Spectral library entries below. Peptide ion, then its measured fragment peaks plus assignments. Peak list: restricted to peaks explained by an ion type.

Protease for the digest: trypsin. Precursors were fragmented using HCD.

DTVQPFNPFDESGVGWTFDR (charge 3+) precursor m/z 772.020
x: 159.091, I: 36, label: imm. W
x: 173.128, I: 14, label: int(TV-CO)
x: 175.119, I: 100, label: y1
x: 183.112, I: 12, label: int(TV-H2O)
x: 189.087, I: 19, label: a2
x: 199.071, I: 38, label: b2-H2O
x: 200.139, I: 16, label: int(VQ-CO)
x: 201.123, I: 36, label: int(TV)
x: 212.103, I: 13, label: int(NP)
x: 217.082, I: 38, label: b2
x: 217.133, I: 59, label: int(PF-CO)
x: 221.128, I: 8, label: int(TF-CO)
x: 226.118, I: 13, label: int(QP)
x: 228.134, I: 44, label: int(VQ)
x: 245.076, I: 13, label: int(DE)
x: 245.129, I: 41, label: int(PF)
x: 249.123, I: 9, label: int(TF)
x: 262.118, I: 11, label: int(FN)
x: 263.102, I: 10, label: int(FD)
x: 273.119, I: 13, label: y2-NH3
x: 290.146, I: 10, label: y2
x: 298.140, I: 46, label: b3-H2O
x: 316.152, I: 9, label: b3
x: 359.170, I: 53, label: int(PFN)
x: 360.153, I: 35, label: int(PFD)
x: 420.190, I: 9, label: y3-NH3
x: 437.215, I: 14, label: y3
x: 444.209, I: 8, label: b4
x: 474.199, I: 9, label: int(NPFD)
x: 538.260, I: 27, label: y4
x: 724.341, I: 18, label: y5
x: 781.363, I: 79, label: y6
x: 880.437, I: 13, label: y7
x: 937.452, I: 24, label: y8
x: 1024.483, I: 19, label: y9
x: 1153.521, I: 14, label: y10
x: 1268.553, I: 20, label: y11
x: 1512.675, I: 9, label: y13
Probability correct: 0.99